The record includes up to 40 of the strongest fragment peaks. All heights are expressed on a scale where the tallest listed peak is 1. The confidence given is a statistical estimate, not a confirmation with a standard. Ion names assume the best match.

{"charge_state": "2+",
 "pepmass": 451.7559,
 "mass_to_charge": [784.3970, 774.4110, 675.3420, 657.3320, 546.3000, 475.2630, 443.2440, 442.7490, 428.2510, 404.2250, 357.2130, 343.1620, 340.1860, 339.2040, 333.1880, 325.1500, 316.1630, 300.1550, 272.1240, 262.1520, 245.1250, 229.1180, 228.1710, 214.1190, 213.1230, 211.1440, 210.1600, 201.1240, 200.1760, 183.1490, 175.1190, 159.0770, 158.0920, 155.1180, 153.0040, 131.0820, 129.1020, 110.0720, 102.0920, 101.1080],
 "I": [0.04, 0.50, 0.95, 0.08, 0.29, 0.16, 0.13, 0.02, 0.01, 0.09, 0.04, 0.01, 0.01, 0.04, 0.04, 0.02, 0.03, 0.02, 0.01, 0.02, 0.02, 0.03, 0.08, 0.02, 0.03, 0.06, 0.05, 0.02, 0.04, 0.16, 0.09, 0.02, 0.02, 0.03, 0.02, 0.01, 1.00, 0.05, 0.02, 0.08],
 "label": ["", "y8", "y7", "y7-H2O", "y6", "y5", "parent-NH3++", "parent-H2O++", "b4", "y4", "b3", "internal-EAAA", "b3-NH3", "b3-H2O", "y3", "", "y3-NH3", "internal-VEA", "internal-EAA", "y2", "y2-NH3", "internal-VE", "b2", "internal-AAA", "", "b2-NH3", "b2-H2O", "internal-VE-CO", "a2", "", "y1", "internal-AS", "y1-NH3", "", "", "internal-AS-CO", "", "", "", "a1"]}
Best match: KVEAAAASR (confidence 99%)
Chemical formula: C37H67N13O13; Calculated mass: 901.4981 Da; Error: -1.0 ppm; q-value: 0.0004; Protein match: Small ribosomal subunit protein uS19 (rpsS, Q2SU31); Residues: 18-26; Protein's organism: Burkholderia thailandensis; Measured neutral mass: 901.497 Da; Stretches of unproven order: none

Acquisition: Species in the dataset: Homo sapiens and Burkholderia thailandensis. Click reaction with biotin-alkyne and streptavidin enrichment; short SDS-PAGE lane cut into 10 bands, in-gel trypsin digestion; nanoLC C18 coupled to Q Exactive, data-dependent top-15, label-free spectral counting. Recorded for this sample: extract: total lysate (input); fraction: gel band 10. Proteins were cut into peptides with trypsin. The mass spectrometer used for acquisition was Q Exactive.